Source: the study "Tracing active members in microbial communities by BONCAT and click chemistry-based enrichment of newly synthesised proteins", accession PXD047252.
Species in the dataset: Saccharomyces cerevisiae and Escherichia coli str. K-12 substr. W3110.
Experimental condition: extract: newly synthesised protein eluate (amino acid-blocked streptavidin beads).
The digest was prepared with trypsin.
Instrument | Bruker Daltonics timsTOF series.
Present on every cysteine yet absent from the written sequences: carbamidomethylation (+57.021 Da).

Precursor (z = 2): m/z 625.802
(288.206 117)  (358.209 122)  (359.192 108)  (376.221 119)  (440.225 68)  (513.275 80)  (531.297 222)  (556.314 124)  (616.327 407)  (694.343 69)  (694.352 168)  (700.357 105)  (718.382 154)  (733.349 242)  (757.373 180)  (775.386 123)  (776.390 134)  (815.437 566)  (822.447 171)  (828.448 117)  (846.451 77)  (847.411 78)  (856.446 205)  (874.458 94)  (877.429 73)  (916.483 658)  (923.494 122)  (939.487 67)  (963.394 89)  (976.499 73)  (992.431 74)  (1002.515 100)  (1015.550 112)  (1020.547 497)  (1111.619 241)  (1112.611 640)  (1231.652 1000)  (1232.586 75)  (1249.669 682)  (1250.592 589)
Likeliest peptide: DDPTKYQDLR
Probability correct: 99%
PTMs: none
Monoisotopic mass: 1249.5939 Da
Explained intensity: 13%
Bond coverage: 5 of 9
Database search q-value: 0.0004
Source protein: L-cystine-binding protein TcyJ (tcyJ, P0AEM9)
Location: 178-187
Taxon: Escherichia coli
Neutral mass: 1249.589 Da
Order not shown by the fragments: Y6-D8, L9-R10
Fragment matches:
(288.206 117)(y2)  (358.209 122)(?)  (359.192 108)(?)  (376.221 119)(?)  (440.225 68)(?)  (513.275 80)(y4-H2O)  (531.297 222)(?)  (556.314 124)(?)  (616.327 407)(?)  (694.343 69)(?)  (694.352 168)(y5)  (700.357 105)(?)  (718.382 154)(?)  (733.349 242)(?)  (757.373 180)(?)  (775.386 123)(?)  (776.390 134)(?)  (815.437 566)(?)  (822.447 171)(y6)  (828.448 117)(?)  (846.451 77)(?)  (847.411 78)(?)  (856.446 205)(?)  (874.458 94)(?)  (877.429 73)(?)  (916.483 658)(?)  (923.494 122)(y7)  (939.487 67)(?)  (963.394 89)(?)  (976.499 73)(?)  (992.431 74)(?)  (1002.515 100)(?)  (1015.550 112)(?)  (1020.547 497)(y8)  (1111.619 241)(?)  (1112.611 640)(?)  (1231.652 1000)(?)  (1232.586 75)(?)  (1249.669 682)(?)  (1250.592 589)(?)